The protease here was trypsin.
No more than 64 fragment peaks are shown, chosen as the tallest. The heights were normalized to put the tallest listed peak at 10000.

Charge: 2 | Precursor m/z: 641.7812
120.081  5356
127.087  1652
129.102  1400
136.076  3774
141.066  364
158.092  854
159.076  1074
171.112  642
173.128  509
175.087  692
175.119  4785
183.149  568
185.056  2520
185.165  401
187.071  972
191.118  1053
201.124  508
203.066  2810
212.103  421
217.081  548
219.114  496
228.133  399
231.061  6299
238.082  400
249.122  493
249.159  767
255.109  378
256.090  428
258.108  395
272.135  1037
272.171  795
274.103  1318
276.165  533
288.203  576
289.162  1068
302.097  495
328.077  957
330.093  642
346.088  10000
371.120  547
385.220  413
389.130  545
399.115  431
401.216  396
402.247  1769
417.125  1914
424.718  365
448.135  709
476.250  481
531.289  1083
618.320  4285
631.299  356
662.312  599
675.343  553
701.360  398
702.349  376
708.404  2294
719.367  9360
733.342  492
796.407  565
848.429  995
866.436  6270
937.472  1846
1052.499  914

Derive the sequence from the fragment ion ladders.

The precursor, m/z 641.7812 with charge state 2+, has neutral mass 1281.548 Da.

y series, reading in from the C-terminus, initial value water plus a proton (19.018):
y1 175.119: +156.101 = R
y2 289.162: +114.043 = N
y3 402.247: +113.085 = L/I
y4 531.289: +129.042 = E
y5 618.320: +87.031 = S
y6 719.367: +101.047 = T
y7 866.436: +147.069 = F
y8 937.472: +71.036 = A
y9 1052.499: +115.027 = D
The whole peptide (MH+) lies 230.06 above the last y ion, matching a mass that would fit D + D

b series, N-terminal end first, starting from the mass of a proton (1.007):
b2 231.061: +230.054 = a mass that would fit D + D
b3 346.088: +115.027 = D
b4 417.125: +71.037 = A

What the steps support is [230.054]DAFTSELNR; they leave the rest open. Mass does not tell L from I, so L stands for either.

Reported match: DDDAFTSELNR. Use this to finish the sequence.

230.054 Da is DD, whose residues add up to 230.054.
Peptide mass: 1281.547 Da (calculated).

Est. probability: 99%
What each peak is: [(175.12, "y1"), (289.16, "y2"), (402.25, "y3"), (531.29, "y4"), (618.32, "y5"), (719.37, "y6"), (866.44, "y7"), (937.47, "y8"), (1052.50, "y9"), (231.06, "b2"), (346.09, "b3"), (417.13, "b4"), (158.09, "y1-17"), (272.14, "y2-17"), (385.22, "y3-17"), (701.36, "y6-18"), (848.43, "y7-18"), (424.72, "y7-18(2+)"), (328.08, "b3-18"), (399.12, "b4-18"), (203.07, "a2"), (389.13, "a4"), (159.08, "DA-28 internal"), (187.07, "DA internal"), (191.12, "AF-28 internal"), (217.08, "SE internal"), (219.11, "AF internal"), (228.13, "LN internal"), (249.12, "FT internal"), (302.10, "DDA internal"), (120.08, "immonium F")]